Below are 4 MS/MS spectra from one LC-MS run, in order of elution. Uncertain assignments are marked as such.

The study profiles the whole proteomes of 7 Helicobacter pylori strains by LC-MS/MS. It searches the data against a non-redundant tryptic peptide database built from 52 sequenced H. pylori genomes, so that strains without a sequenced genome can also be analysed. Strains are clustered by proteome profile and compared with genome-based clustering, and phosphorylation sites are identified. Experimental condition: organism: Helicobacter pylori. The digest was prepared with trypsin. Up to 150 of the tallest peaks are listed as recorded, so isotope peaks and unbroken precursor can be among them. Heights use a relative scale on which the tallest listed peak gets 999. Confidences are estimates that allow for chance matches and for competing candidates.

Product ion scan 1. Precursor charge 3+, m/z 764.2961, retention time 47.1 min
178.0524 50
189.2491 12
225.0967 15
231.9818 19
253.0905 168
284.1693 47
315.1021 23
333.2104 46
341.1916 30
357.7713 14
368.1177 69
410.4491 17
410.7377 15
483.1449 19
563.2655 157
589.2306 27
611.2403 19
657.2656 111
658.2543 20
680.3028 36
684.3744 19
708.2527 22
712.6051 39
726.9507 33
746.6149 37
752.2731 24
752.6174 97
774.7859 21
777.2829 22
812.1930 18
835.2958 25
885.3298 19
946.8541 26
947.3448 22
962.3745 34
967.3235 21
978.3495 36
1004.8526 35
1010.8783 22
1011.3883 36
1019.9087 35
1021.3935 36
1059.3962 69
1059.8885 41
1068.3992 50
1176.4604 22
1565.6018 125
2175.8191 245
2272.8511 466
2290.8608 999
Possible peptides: {"DHDDKDHDHHDEDH(cam)SDKH": "40%", "DHDDKDHDHHDEDHSDK(cam)H": "15%", "DHDDKDHDHHDEDHSD(cam)KH": "5%", "none of these": "40%"}
Fragment ions (best match):
m/z 284.1693: y2
m/z 680.3028: y5
m/z 1176.4604: y9
m/z 657.2656: y10²⁺
m/z 1565.6018: y12
m/z 962.3745: y15²⁺
m/z 1019.9087: y16²⁺
m/z 2175.8191: y17
m/z 253.0905: b2
m/z 368.1177: b3
m/z 483.1449: b4
m/z 611.2403: b5
m/z 978.3495: b8
m/z 946.8541: b15²⁺
m/z 1068.3992: b17²⁺
m/z 1021.3935: y8-H2O
m/z 774.7859: y12-NH3²⁺
m/z 1010.8783: y16-H2O²⁺
m/z 1011.3883: y16-NH3²⁺
m/z 708.2527: b6-H2O
m/z 1059.3962: b17-H2O²⁺
m/z 225.0967: a2
m/z 2290.8608: precursor
m/z 1059.8885: b17-H2O²⁺ iso1

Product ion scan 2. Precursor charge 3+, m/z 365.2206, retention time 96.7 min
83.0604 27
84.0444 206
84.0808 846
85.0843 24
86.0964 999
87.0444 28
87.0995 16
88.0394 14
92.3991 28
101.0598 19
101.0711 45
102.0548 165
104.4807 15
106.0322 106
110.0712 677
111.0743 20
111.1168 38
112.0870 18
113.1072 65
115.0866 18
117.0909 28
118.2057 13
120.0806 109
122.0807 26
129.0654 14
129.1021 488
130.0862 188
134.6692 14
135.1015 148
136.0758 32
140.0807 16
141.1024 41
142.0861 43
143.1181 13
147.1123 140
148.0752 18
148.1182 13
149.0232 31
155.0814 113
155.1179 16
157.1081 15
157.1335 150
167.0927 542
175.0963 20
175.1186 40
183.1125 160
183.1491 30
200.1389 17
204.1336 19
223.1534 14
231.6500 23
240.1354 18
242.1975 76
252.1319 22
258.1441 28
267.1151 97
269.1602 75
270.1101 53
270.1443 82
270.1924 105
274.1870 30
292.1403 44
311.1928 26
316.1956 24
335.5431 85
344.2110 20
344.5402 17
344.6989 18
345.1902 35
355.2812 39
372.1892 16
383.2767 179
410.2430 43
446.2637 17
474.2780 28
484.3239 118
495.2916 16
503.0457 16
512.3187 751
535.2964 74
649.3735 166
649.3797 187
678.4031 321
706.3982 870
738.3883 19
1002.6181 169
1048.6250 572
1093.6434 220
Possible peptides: {"RILEH(cam)IQK": "75%", "none of these": "25%"}
Fragment ions:
m/z 147.1123: y1
m/z 270.1924: b2
m/z 383.2767: b3
m/z 512.3187: b4
m/z 706.3982: b5
m/z 410.2430: b6²⁺
m/z 474.2780: b7²⁺
m/z 129.1021: y1-H2O
m/z 130.0862: y1-NH3
m/z 258.1441: y2-NH3
m/z 495.2916: b4-NH3
m/z 344.6989: b5-H2O²⁺
m/z 345.1902: b5-NH3²⁺
m/z 242.1975: a2
m/z 355.2812: a3
m/z 484.3239: a4
m/z 678.4031: a5
m/z 1093.6434: precursor
m/z 84.0444: E-H2O immonium
m/z 84.0808: K-NH3 immonium
m/z 86.0964: L/I immonium
m/z 101.0711: Q immonium
m/z 102.0548: E immonium
m/z 110.0712: H immonium
m/z 112.0870: R-NH3 immonium
m/z 85.0843: K-NH3 immonium iso1
m/z 87.0995: L/I immonium iso1
m/z 111.0743: H immonium iso1

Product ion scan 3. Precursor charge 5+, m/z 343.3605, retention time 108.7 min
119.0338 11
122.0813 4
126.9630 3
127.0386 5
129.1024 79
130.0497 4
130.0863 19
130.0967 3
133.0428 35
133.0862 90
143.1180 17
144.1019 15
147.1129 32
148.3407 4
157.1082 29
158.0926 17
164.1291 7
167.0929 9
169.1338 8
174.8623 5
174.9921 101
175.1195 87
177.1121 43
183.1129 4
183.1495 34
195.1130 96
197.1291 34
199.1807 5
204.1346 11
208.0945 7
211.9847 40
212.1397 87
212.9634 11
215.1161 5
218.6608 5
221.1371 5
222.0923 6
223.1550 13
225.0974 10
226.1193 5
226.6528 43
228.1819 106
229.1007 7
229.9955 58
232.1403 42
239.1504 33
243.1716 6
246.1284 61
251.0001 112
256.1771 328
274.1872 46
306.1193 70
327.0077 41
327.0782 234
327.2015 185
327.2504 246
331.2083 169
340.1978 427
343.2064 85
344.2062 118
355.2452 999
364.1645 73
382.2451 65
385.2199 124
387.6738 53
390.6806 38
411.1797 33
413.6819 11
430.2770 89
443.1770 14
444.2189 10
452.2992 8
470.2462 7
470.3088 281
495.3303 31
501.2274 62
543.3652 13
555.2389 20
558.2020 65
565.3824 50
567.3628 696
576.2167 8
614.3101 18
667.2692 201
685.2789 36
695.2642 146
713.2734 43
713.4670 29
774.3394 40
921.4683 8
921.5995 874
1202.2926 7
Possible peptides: {"EH(cam)HDHIIC(cam)LHC(cam)GK": "25%", "(cam)-EHHDHIIC(cam)LHC(cam)GK": "5%", "none of these": "70%"}
Fragment ions (best match):
m/z 147.1129: y1
m/z 204.1346: y2
m/z 364.1645: y3
m/z 501.2274: y4
m/z 614.3101: y5
m/z 774.3394: y6
m/z 387.6738: y6²⁺
m/z 444.2189: y7²⁺
m/z 576.2167: b4
m/z 713.2734: b5
m/z 413.6819: b6²⁺
m/z 129.1024: y1-H2O
m/z 130.0863: y1-NH3
m/z 306.1193: b2-H2O
m/z 443.1770: b3-H2O
m/z 222.0923: b3-H2O²⁺
m/z 558.2020: b4-H2O
m/z 695.2642: b5-H2O
m/z 685.2789: a5
m/z 133.0428: C(cam) immonium

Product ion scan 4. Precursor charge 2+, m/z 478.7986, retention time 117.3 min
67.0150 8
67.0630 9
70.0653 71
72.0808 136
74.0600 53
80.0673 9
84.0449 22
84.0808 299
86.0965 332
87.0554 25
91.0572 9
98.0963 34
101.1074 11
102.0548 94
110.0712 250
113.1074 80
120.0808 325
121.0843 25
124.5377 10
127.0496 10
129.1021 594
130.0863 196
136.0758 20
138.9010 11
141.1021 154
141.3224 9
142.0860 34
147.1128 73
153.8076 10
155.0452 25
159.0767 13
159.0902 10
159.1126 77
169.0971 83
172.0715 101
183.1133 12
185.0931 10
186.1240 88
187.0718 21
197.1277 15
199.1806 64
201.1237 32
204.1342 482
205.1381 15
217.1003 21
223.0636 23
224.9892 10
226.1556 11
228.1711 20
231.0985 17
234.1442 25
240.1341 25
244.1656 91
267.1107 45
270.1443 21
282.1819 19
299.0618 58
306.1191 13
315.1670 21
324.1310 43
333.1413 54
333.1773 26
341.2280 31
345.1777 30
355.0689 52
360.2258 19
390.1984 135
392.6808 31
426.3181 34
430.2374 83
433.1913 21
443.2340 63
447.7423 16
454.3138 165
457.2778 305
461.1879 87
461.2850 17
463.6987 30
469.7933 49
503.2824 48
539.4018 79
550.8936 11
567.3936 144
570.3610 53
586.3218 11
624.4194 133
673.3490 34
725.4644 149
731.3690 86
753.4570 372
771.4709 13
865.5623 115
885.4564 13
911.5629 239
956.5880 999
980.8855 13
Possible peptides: {"RAIIIGE(cam)K": "40%", "RAIIIGEK(cam)": "35%", "none of these": "25%"}
Fragment ions (best match):
m/z 147.1128: y1
m/z 333.1773: y2
m/z 390.1984: y3
m/z 503.2824: y4
m/z 341.2280: b3
m/z 454.3138: b4
m/z 567.3936: b5
m/z 624.4194: b6
m/z 129.1021: y1-H2O
m/z 130.0863: y1-NH3
m/z 315.1670: y2-H2O
m/z 426.3181: a4
m/z 539.4018: a5
m/z 469.7933: precursor-H2O²⁺
m/z 956.5880: precursor
m/z 84.0808: K-NH3 immonium
m/z 86.0965: L/I immonium
m/z 101.1074: K immonium